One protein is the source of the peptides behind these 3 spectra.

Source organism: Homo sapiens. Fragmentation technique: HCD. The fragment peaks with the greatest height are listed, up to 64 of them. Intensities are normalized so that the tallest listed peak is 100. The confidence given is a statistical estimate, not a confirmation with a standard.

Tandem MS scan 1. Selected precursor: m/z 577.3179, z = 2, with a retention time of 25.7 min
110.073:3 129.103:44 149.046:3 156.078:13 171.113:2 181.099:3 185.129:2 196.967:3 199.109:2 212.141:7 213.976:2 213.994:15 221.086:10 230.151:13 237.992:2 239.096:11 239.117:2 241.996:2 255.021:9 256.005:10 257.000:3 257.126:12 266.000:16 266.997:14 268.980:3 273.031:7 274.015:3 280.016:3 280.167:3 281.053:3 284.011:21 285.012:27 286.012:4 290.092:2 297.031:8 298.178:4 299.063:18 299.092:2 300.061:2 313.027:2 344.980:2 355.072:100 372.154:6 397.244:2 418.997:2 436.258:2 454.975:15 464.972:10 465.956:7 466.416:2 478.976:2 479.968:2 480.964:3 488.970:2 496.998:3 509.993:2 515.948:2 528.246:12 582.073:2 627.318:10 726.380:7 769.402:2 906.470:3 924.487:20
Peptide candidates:
  TKPTVVGVDTH [99%]
Fragment ions: H immonium (110.073); y1 (156.078); b2-H2O (212.141); b2 (230.151); y2-H2O (239.117); y2 (257.126); int(PTV-H2O) (280.167); int(PTV) (298.178); y3 (372.154); y5 (528.246); y6 (627.318); y7 (726.380); y9-H2O (906.470); y9 (924.487)

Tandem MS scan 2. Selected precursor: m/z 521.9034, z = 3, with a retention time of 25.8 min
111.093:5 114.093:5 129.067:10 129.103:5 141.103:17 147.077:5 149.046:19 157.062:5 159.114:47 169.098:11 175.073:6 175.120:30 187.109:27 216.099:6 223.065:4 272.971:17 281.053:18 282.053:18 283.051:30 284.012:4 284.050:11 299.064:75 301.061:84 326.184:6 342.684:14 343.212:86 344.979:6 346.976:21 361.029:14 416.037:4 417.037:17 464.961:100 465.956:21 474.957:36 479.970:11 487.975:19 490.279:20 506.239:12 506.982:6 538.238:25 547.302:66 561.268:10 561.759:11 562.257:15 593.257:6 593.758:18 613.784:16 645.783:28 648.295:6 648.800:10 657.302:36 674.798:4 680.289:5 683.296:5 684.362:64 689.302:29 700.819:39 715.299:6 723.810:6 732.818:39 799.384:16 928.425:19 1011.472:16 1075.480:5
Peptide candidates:
  VSSSQM(+15.99)EDHGFPAR [99%]
Fragment ions: int(SS-CO) (147.077); int(SS-H2O) (157.062); a2 (159.114); b2-H2O (169.098); int(SS) (175.073); y1 (175.120); b2 (187.109); int(SQ) (216.099); y3-NH3 (326.184); y6²⁺ (342.684); y3 (343.212); y4 (490.279); y9-CH4SO²⁺ (506.239); y9²⁺ (538.238); y5 (547.302); y10-H2O²⁺ (593.257); y10-NH3²⁺ (593.758); y11-CH4SO²⁺ (613.784); y11²⁺ (645.783); y12-CH4SO²⁺ (657.302); y12-H2O²⁺ (680.289); y6 (684.362); y12²⁺ (689.302); y13-CH4SO²⁺ (700.819); y13-H2O²⁺ (723.810); y13²⁺ (732.818); y7 (799.384); y8 (928.425); y9-CH4SO (1011.472)

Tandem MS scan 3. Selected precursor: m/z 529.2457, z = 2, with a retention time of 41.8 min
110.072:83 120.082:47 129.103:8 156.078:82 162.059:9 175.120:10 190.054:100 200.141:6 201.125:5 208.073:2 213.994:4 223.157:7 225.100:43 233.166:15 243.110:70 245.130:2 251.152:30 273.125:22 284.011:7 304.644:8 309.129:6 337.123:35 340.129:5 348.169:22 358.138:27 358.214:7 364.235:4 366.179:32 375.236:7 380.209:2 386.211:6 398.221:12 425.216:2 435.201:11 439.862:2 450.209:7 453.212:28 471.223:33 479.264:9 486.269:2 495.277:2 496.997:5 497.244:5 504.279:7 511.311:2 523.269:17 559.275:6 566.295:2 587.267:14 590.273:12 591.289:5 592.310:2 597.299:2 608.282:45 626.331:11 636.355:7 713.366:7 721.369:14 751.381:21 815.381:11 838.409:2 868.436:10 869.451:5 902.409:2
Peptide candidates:
  (+42.01)-M(+15.99)FLHLDSH [99%]
Fragment ions: H immonium (110.072); F immonium (120.082); y1 (156.078); a1 (162.059); b1 (190.054); int(LH-CO) (223.157); y2-H2O (225.100); y2 (243.110); int(LH) (251.152); b2-CH4SO (273.125); y5²⁺ (304.644); a2 (309.129); b2 (337.123); y3-H2O (340.129); y3 (358.138); int(LHL) (364.235); int(HLD) (366.179); b3-CH4SO (386.211); int(FLH) (398.221); b3 (450.209); y4-H2O (453.212); y4 (471.223); int(LHLD) (479.264); parent-CH4SO²⁺ (497.244); b4-CH4SO (523.269); a4 (559.275); b4 (587.267); y5-H2O (590.273); y5 (608.282); b5-CH4SO (636.355); y6 (721.369); b6-CH4SO (751.381); b6 (815.381); b7-CH4SO (838.409); y7 (868.436); b7 (902.409)

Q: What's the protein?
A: Uncharacterized protein C10orf55 (C10orf55, Q5SWW7).

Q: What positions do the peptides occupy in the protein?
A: MFLHLDSH (1-8), TKPTVVGVDTH (14-24), VSSSQMEDHGFPAR (75-88).

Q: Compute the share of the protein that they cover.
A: Coverage by residue: 33 of 151 (22%).